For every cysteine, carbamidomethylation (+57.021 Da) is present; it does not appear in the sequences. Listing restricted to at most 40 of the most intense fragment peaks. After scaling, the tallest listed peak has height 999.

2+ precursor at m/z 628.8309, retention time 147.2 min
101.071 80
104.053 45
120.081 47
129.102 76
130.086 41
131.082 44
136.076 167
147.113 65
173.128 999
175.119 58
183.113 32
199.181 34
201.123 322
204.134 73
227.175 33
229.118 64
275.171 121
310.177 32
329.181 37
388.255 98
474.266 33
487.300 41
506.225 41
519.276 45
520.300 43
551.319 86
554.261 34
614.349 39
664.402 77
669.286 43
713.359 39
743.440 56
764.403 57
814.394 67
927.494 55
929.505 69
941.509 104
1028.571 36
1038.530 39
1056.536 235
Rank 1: SLQ(+0.98)LTGFQAYK
Posterior probability: 0.98
PTMs: deamidation on Q3 | Monoisotopic mass: 1255.6449 Da | Intensity explained: 60% | Backbone bonds with an ion: 5 of 10 | Species: Homo sapiens | Neutral mass: 1255.647 Da | Order taken from the database: S1-L2, L4-T5, G6-A9
Assigned peaks: Q immonium at 101.071, F immonium at 120.081, y1-H2O at 129.102, y1-NH3 at 130.086, Y immonium at 136.076, y1 at 147.113, a2 at 173.128, b2-H2O at 183.113, b2 at 201.123, y2 at 310.177, y6 at 713.359, y8 at 927.494, y9-H2O at 1038.530, y9 at 1056.536
Likely co-fragmented peptide: EVVDAGLVGLER (2+, m/z 628.85): y1 at 175.119, b2 at 229.118, y4 at 474.266, y7 at 743.440, y9 at 929.505, y10 at 1028.571

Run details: Species sampled: Homo sapiens. Conditions of this sample: material: cell line; strain: SNU119. The digesting enzyme was trypsin. The method of fragmentation was HCD.